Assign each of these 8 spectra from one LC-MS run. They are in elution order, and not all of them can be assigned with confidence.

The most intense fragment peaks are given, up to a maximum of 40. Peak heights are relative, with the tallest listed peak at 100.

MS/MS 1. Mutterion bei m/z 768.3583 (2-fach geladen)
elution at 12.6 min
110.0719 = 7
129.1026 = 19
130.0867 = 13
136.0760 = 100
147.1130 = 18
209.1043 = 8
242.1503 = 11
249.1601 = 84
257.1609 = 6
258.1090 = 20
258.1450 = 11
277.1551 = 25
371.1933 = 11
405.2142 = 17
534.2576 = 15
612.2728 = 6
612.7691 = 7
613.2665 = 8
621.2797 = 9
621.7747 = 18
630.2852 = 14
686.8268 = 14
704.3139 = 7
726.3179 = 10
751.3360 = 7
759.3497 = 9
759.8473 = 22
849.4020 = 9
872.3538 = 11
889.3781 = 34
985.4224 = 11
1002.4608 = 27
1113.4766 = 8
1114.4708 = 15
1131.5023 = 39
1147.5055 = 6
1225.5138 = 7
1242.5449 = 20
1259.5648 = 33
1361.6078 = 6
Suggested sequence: no peptide assigned

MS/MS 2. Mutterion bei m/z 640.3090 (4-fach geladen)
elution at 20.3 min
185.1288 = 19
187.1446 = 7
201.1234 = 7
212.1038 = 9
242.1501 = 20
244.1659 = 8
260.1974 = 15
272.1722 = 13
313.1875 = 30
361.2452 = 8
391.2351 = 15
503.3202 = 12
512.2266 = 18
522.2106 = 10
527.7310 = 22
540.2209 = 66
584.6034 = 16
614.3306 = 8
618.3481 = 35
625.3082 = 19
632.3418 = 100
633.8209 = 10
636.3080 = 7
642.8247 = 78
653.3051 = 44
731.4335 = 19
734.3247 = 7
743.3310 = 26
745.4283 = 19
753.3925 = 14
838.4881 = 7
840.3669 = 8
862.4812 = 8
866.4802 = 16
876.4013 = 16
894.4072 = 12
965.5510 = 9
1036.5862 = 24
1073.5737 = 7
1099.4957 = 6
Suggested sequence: AIQLTYNPDESSKPNMIDAATLK, carrying a calcium ion in place of two protons (+37.947 Da) at an undetermined site (tentative)
Marked peaks:
  185.1288 b2
  260.1974 y2
  313.1875 b3
  361.2452 y3
  503.3202 y5
  618.3481 y6
  731.4335 y7
  734.3247 b13-H2O++
  743.3310 b13++
  840.3669 b15-NH3++
  862.4812 y8
  1073.5737 y10
  1099.4957 b20++

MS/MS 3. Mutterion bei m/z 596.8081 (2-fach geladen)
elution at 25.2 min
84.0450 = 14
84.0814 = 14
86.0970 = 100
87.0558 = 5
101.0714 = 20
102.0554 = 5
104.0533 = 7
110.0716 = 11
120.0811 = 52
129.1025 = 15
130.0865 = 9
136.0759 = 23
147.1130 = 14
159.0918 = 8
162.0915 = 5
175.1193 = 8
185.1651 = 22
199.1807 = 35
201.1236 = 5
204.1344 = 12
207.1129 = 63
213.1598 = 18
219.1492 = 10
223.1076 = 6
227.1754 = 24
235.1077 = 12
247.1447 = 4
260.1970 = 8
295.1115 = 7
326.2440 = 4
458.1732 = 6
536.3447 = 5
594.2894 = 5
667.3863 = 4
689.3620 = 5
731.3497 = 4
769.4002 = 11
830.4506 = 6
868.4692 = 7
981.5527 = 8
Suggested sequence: SFQYMYLLK (good)
Marked peaks:
  84.0450 imm(Q-NH3)
  84.0814 imm(K-NH3)
  86.0970 imm(L/I)
  101.0714 imm(Q)
  104.0533 imm(M)
  120.0811 imm(F)
  129.1025 y1-H2O
  130.0865 y1-NH3
  136.0759 imm(Y)
  147.1130 y1
  199.1807 int(LL-CO)
  207.1129 a2
  227.1754 int(LL)
  235.1077 b2
  260.1970 y2
  295.1115 int(YM)
  458.1732 int(YMY)
  536.3447 y4
  667.3863 y5
  830.4506 y6

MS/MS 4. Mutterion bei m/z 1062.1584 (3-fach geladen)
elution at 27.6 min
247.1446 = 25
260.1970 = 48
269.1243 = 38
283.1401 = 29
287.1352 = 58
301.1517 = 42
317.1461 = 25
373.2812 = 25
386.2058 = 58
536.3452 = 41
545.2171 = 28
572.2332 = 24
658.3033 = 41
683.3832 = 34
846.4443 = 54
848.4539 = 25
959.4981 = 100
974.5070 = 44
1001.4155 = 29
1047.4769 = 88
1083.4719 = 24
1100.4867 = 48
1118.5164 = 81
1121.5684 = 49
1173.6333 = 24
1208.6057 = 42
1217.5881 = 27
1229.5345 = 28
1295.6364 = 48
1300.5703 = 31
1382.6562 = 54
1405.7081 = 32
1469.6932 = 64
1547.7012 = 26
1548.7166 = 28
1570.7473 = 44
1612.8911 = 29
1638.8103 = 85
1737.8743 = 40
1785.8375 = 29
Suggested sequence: NSVDELNN[Deamidated]NVEAVSQTSSSSFQYM[Oxidation]YLLK (tentative); or NSVDELNNN[Deamidated]VEAVSQTSSSSFQYM[Oxidation]YLLK (speculative); or NSVDELN[Deamidated]NNVEAVSQTSSSSFQYM[Oxidation]YLLK (speculative)
Too few site-determining ions to place the modification firmly.
Marked peaks for the leading candidate:
  260.1970 y2
  283.1401 b3-H2O
  301.1517 b3
  317.1461 int(SQT)
  373.2812 y3
  386.2058 int(AVSQ)
  536.3452 y4
  545.2171 b5
  658.3033 b6
  683.3832 y5
  846.4443 y6
  974.5070 y7
  1001.4155 b9
  1083.4719 b10-NH3
  1100.4867 b10
  1121.5684 y8
  1208.6057 y9
  1229.5345 b11
  1295.6364 y10
  1300.5703 b12
  1382.6562 y11
  1405.7081 y12-CH4SO
  1469.6932 y12
  1570.7473 y13
  1785.8375 y15

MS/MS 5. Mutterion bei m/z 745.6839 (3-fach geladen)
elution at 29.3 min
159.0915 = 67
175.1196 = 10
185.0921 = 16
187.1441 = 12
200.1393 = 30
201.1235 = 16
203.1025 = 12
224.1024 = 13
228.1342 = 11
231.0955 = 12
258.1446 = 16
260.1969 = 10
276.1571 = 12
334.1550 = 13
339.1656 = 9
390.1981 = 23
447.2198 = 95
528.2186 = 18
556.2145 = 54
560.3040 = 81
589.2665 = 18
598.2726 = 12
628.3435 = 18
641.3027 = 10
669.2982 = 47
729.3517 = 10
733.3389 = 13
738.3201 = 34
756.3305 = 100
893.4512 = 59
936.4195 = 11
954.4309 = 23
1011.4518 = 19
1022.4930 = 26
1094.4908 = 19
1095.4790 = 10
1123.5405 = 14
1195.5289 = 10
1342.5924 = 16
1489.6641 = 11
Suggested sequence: [Formyl]-EGFGHLSPTGTTEFWLGNEK (fair); or EGFGHLS[Formyl]PTGTTEFWLGNEK (speculative)
Too few site-determining ions to place the modification firmly.
Marked peaks for the leading candidate:
  159.0915 imm(W)
  185.0921 int(SP)
  201.1235 int(LS)
  203.1025 int(TT)
  231.0955 int(TE)
  258.1446 y2-H2O
  276.1571 y2
  334.1550 int(FW)
  390.1981 y3
  447.2198 y4
  528.2186 a5
  556.2145 b5
  560.3040 y5
  598.2726 b12-H2O++
  641.3027 y11++
  669.2982 b6
  729.3517 y6-NH3
  738.3201 b7-H2O
  756.3305 b7
  893.4512 y7
  936.4195 b9-H2O
  954.4309 b9
  1011.4518 b10
  1022.4930 y8
  1094.4908 b11-H2O
  1123.5405 y9
  1195.5289 b12-H2O
  1342.5924 b13
  1489.6641 b14

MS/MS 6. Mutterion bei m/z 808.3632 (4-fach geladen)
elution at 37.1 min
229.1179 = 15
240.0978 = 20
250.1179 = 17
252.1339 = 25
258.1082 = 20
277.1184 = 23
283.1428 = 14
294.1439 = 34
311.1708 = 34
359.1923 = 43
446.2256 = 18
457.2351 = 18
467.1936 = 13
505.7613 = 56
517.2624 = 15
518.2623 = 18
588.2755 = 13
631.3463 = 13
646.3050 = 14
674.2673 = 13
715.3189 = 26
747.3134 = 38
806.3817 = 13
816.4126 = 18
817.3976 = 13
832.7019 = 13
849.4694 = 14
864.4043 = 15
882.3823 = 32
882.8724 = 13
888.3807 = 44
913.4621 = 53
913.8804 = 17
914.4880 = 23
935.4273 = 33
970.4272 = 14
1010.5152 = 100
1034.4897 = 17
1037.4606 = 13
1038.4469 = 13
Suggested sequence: NPVNYFAEVEQIAFDPSNM[Oxidation]PPGIEASPDK plus a calcium ion in place of two protons (+37.947 Da), site not determined (good)
Marked peaks:
  229.1179 int(EV)
  240.0978 int(EQ-H2O)
  252.1339 int(PPG)
  258.1082 int(EQ)
  294.1439 b3-NH3
  311.1708 b3
  359.1923 y3
  446.2256 y4
  457.2351 y9++
  505.7613 y10++
  517.2624 y5
  588.2755 b5
  646.3050 y6
  806.3817 b7
  816.4126 y8
  913.4621 y9
  913.8804 y17++
  935.4273 b8
  970.4272 y18++
  1010.5152 y10
  1034.4897 b9

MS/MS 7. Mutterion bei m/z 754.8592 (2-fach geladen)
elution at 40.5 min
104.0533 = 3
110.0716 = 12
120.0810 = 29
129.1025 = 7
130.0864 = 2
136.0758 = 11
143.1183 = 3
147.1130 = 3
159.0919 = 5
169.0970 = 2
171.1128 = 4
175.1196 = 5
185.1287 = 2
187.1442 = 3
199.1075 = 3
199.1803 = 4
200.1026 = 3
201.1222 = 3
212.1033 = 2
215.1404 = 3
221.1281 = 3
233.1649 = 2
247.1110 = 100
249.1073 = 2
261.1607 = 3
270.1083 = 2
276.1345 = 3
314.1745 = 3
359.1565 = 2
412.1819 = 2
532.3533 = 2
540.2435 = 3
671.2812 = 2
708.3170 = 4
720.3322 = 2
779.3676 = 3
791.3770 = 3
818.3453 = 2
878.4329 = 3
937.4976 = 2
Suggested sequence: GTEAAGAMFLEAIPM (tentative)
Marked peaks:
  104.0533 imm(M)
  120.0810 imm(F)
  185.1287 int(AI)
  200.1026 int(AAG)
  233.1649 int(FL-CO)
  247.1110 y2
  261.1607 int(FL)
  270.1083 b3-H2O
  359.1565 b4
  412.1819 b5-H2O
  540.2435 b7-H2O
  671.2812 b8-H2O
  818.3453 b9-H2O

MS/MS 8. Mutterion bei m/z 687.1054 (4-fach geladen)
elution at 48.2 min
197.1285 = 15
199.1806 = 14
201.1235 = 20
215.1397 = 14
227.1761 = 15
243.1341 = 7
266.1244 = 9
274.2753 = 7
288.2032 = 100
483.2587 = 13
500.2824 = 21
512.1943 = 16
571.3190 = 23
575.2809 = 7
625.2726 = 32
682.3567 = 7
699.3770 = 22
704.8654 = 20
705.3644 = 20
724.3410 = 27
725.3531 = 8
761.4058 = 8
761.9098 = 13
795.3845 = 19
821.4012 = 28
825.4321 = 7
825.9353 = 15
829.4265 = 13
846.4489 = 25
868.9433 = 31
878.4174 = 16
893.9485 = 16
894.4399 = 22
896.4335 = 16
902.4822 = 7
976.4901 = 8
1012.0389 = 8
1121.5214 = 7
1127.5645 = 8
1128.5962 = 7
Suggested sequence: HQMDLVATLSQLGLQELFQAPDLR, carrying a sodium ion in place of a proton (+21.982 Da) at an undetermined site (good)
Marked peaks:
  197.1285 int(TL-H2O)
  201.1235 int(LS)
  215.1397 int(TL)
  266.1244 b2
  288.2032 y2
  483.2587 y4-NH3
  500.2824 y4
  512.1943 b4
  571.3190 y5
  625.2726 b5
  682.3567 y6-NH3
  699.3770 y6
  704.8654 y12++
  705.3644 y12++ isotope
  724.3410 b6
  761.4058 y13++
  761.9098 y13++ isotope
  795.3845 b7
  825.4321 y14++
  825.9353 y14++ isotope
  829.4265 y7-NH3
  846.4489 y7
  868.9433 y15++
  878.4174 b8-H2O
  893.9485 b16++
  896.4335 b8

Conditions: Species of origin: Homo sapiens. Proteomic profiling of cerebral thrombi retrieved by mechanical thrombectomy from acute ischemic stroke patients with large vessel occlusion, aimed at finding biomarkers of clinical outcome and understanding stroke physiopathology. Thrombus lysates were separated into gel portions (130-40 kDa and 40-15 kDa) and analysed by label-free LC-MS/MS; these runs are the 130-40 kDa portion of six thrombi. Recorded for this sample: material: cerebral thrombus; clinical group: acute ischemic stroke with large vessel occlusion; treatment: mechanical thrombectomy; extract: gel portion 130-40 kDa, in-gel tryptic digest. Digestion enzyme: trypsin. Mass spectrometer Q Exactive, fragmentation HCD.